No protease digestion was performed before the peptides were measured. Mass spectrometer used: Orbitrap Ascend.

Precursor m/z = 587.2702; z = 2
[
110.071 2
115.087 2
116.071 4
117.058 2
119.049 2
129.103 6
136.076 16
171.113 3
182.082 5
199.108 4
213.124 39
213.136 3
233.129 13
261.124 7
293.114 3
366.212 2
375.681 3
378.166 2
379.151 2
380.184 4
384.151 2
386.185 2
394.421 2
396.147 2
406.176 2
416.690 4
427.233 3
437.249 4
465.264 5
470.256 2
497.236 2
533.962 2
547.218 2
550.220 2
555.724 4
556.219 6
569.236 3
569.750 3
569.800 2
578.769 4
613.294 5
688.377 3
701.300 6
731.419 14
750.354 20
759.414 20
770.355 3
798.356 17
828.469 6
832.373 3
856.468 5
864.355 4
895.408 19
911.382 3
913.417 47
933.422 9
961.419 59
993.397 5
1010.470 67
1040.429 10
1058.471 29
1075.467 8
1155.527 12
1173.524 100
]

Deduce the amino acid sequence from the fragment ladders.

The neutral mass is 1172.526 Da for the 2+ precursor at m/z 587.2702.

From the C-terminus, the y series, with water plus one proton (19.018) as its origin:
y1 116.071: +97.053 = P
y2 213.124: +97.053 = P
y? 613.294: +400.170 = unidentified residues
y? 750.354: +137.060 = H
y? 913.417: +163.063 = Y
y? 1010.470: +97.053 = P
MH+ minus the last y ion: 163.06 = Y

With a proton (1.007) as the starting point, the b ladder from the N-terminus reads:
b2 261.124: +260.117 = maybe L/I + M(+15.99), or P + Y; order not shown
b? 832.373: +571.249 = unidentified residues
b? 961.419: +129.046 = E
b? 1058.471: +97.052 = P
Beyond the last b ion, up to the whole peptide (MH+, less water): 97.05 = P

The complement of y 613.294 lies 271.13 from b 832.373: maybe D + R; order not shown

Partial sequence: YPYH<271.13>EPP.

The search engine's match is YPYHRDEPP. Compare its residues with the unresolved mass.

271.13 Da is RD, whose residues add up to 271.128.
The whole peptide comes to 1172.525 Da, against 1172.526 measured.

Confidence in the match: 0.99
Fragment matches: 110.071 -> imm. H, 116.071 -> y1, 136.076 -> imm. Y, 213.124 -> y2, 233.129 -> a2, 261.124 -> b2, 375.681 -> y6^2, 406.176 -> b3-H2O, 416.690 -> b6^2, 613.294 -> y5, 750.354 -> y6, 798.356 -> internal PYHRDE, 832.373 -> b6, 895.408 -> y7-H2O, 913.417 -> y7, 933.422 -> a7, 961.419 -> b7, 1010.470 -> y8, 1058.471 -> b8